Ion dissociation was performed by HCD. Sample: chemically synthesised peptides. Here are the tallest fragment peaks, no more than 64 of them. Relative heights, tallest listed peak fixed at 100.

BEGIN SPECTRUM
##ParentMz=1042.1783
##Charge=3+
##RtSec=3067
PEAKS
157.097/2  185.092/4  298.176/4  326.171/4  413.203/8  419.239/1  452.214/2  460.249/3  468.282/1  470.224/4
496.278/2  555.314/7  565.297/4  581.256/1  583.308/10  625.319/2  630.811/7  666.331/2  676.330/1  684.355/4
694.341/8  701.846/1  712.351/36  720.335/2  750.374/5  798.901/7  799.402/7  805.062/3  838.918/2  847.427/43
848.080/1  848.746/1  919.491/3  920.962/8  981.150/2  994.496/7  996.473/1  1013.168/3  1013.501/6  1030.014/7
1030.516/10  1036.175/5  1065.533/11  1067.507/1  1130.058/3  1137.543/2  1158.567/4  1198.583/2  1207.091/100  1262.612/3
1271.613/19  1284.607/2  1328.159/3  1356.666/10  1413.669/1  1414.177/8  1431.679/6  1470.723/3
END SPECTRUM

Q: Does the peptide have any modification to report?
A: Reportable modification: yes; carbamidomethylation on C23.

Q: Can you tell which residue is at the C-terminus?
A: It is arginine (R).

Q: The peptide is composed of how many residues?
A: Its length is 29 residues.

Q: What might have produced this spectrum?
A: SPLDGLEPGEAAFFPPPAAPEDC[+57.0215]ALRPFR (0.99)

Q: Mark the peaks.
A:
- a2, 157.097
- b2, 185.092
- b3, 298.176
- internal PLD, 326.171
- b4, 413.203
- y3, 419.239
- b5-H2O, 452.214
- y7++, 460.249
- b5, 470.224
- internal PLDGL, 496.278
- a6, 555.314
- b6-H2O, 565.297
- internal PAAPED, 581.256
- b6, 583.308
- internal PLDGLE, 625.319
- y10++, 630.811
- y11++, 666.331
- a7, 684.355
- b7-H2O, 694.341
- y12++, 701.846
- b7, 712.351
- y13++, 750.374
- y14++, 798.901
- y14++ M+1, 799.402
- y15-NH3++, 838.918
- y15++, 847.427
- y7, 919.491
- y16++, 920.962
- y17++, 994.496
- y28+++, 1013.168
- y28+++ M+1, 1013.501
- y18++, 1030.014
- y18++ M+1, 1030.516
- parent-H2O+++, 1036.175
- y19++, 1065.533
- y20++, 1130.058
- b12, 1137.543
- y21++, 1158.567
- y22-NH3++, 1198.583
- y22++, 1207.091
- y23-H2O++, 1262.612
- y23++, 1271.613
- b13, 1284.607
- y24++, 1328.159
- y25++, 1356.666
- b14-H2O, 1413.669
- y26++, 1414.177
- b14, 1431.679
- y27++, 1470.723